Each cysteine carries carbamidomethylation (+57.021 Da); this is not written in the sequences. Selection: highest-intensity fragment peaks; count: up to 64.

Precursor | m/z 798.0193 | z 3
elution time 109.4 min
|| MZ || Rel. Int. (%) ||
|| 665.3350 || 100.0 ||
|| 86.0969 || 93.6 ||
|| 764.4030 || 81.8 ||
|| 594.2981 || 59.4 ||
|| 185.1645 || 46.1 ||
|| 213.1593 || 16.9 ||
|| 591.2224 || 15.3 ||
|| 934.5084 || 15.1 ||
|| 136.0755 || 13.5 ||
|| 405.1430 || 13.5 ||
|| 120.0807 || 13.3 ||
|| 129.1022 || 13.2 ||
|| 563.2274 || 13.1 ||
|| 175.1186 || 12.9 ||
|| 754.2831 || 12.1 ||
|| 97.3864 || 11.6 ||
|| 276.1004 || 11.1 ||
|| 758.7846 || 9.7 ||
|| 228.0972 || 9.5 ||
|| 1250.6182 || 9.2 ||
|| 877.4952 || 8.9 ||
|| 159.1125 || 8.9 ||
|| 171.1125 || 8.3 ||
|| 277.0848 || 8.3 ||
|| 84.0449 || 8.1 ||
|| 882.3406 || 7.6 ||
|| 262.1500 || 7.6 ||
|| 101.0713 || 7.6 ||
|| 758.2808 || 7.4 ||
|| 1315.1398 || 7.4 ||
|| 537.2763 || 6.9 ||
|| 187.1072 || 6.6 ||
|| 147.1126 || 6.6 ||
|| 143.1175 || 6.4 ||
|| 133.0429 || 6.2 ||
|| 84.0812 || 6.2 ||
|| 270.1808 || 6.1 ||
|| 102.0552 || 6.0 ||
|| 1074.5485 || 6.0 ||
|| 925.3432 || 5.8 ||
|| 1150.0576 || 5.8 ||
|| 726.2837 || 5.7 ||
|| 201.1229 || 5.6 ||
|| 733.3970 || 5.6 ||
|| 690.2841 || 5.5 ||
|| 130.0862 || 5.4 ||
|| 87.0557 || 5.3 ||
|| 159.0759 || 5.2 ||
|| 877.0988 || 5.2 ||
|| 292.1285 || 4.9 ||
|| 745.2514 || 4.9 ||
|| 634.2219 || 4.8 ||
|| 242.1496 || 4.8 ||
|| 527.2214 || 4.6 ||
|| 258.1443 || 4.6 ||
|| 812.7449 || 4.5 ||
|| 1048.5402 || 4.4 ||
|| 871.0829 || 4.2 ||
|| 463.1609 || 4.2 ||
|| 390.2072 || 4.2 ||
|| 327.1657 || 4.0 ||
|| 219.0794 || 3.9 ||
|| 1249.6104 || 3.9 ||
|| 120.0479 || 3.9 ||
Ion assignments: immonium E-18 = 84.04 | immonium L/I = 86.10 | immonium N = 87.06 | a2 = 101.07 | immonium E = 102.06 | immonium F = 120.08 | immonium C(cam) = 133.04 | immonium Y = 136.08 | internal-GL-28 = 143.12 | internal-GL = 171.11 | y1 = 175.12 | internal-LV-28 = 185.16 | internal-LV = 213.16 | y2 = 262.15 | internal-GLV = 270.18 | b3 = 276.10 | internal-M[+15.9949]E = 277.08 | internal-YQ = 292.13 | y3 = 390.21 | b4 = 405.14 | internal-M[+15.9949]EW = 463.16 | b5-64 = 527.22 | y4 = 537.28 | a5 = 563.23 | b5 = 591.22 | y5 = 594.30 | y6 = 665.34 | b6-64 = 690.28 | b6 = 754.28 | y7 = 764.40 | b7 = 882.34 | y9 = 934.51
Interpretation: AGM[+15.9949]EWYQTCSNNGLVAGFQSR
Confidence: secure
Also possible: none
Modified residues: oxidation on M3 | Chemical formula: C101H150N30O34S2 | Share of listed intensity explained: 75% | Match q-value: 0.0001 | Order not shown by the fragments: A1-M3, T8-N12, G13-L14

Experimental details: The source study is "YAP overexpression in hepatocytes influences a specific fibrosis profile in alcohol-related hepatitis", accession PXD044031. Material from Homo sapiens was analysed. Recorded for this sample: material: liver tissue; extract: insoluble fraction (RIPA pellet re-extraction). The enzyme used for digestion was trypsin. MS2 spectra: HCD, acquired on Q Exactive Plus.